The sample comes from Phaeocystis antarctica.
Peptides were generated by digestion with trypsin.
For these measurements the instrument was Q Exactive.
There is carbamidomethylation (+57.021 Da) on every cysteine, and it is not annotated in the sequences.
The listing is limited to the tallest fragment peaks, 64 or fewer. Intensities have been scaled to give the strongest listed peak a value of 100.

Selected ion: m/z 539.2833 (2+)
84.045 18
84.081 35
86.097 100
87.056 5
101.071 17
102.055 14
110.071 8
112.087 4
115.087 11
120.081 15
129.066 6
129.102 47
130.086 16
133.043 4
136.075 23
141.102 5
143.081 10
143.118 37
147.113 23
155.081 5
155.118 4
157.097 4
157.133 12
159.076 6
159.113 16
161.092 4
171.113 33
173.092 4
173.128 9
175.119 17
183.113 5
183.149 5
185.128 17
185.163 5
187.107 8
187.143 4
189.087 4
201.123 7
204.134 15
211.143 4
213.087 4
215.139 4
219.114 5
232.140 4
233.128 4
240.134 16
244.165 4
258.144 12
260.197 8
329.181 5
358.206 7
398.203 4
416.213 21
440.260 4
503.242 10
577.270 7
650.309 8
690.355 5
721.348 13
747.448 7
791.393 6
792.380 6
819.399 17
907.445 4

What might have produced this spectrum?
VASVAFSPDGK
Confidence in the match: 99%
Alternative assignments: none found

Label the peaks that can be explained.
y1+: 147.11
y2+: 204.13
y4+: 416.21
y5+: 503.24
y6+: 650.31
y7+: 721.35
y9+: 907.45
b2+: 171.11
b3+: 258.14
y1-H2O+: 129.10
y1-NH3+: 130.09
y2-NH3+: 187.11
y4-H2O+: 398.20
b3-H2O+: 240.13
a2+: 143.12
int ASVA: 329.18
immonium K-NH3: 84.08
immonium F: 120.08